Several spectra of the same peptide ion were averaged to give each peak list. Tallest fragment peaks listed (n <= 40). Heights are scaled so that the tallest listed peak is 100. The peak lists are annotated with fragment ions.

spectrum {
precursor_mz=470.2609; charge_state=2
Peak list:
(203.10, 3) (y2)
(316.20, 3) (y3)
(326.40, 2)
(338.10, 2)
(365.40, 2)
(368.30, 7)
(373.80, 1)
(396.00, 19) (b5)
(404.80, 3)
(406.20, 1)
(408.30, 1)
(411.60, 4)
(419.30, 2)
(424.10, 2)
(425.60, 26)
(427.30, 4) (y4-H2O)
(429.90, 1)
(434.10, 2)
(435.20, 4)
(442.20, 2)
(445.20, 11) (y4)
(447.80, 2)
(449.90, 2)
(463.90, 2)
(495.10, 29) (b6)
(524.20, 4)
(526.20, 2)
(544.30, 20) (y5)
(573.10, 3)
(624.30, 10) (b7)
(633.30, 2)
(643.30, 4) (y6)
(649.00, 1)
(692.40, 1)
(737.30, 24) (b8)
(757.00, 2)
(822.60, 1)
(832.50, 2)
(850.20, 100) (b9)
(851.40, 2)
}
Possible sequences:
#1 Q[Gln->pyro-Glu]AGGVVELIA, 99%
Bond coverage: 6 of 9 | Order not shown by the fragments: Q1-G4

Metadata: Sample organism: Schizosaccharomyces pombe. Fragmentation by CID. Expect fragment mass errors of up to 0.5 m/z.